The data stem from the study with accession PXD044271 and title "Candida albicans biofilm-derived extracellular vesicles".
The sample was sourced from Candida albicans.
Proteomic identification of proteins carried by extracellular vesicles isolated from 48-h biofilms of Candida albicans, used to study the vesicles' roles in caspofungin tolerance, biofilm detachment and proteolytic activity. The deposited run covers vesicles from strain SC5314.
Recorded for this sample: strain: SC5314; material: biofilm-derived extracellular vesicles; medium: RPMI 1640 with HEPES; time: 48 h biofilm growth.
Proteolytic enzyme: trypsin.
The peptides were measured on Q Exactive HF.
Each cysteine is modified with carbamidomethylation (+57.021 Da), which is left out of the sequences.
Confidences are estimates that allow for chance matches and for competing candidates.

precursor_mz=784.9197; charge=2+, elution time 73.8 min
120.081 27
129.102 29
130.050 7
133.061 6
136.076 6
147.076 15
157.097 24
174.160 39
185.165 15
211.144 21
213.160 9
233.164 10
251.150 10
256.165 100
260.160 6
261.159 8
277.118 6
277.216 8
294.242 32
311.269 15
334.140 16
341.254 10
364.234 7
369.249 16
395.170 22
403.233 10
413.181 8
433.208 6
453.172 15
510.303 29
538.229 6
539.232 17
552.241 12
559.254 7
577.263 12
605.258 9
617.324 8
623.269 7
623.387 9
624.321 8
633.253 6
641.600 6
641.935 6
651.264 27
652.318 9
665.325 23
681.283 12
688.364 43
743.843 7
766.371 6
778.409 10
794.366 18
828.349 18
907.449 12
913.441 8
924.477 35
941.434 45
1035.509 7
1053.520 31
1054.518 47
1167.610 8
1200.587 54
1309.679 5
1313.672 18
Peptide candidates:
* GVVIFEGDEIHILQ	0.99
Modified residues: none
Elemental formula: C72H113N17O22
Error: +0.2 ppm
Share of listed intensity explained: 42%
Bond coverage: 9 of 13
Protein: Probable circularly permuted 1,3-beta-glucanase TOS1 (TOS1, A0A1D8PJA8)
Location: 423-436
Precursor neutral mass: 1567.825 Da
Fragment ions: 256.165 b3, 1200.587 y10, 924.477 y8, 1053.520 y9, 129.102 a2, 510.303 y4, 120.081 Imm-F, 157.097 b2, 1313.672 y11, 369.249 b4, 334.140 int. FEG, 147.076 y1, 907.449 y8-NH3, 341.254 a4, 623.387 y5, 364.234 int. IHI, 1035.509 y9-H2O, 130.050 y1-NH3, 260.160 y2, 1309.679 b12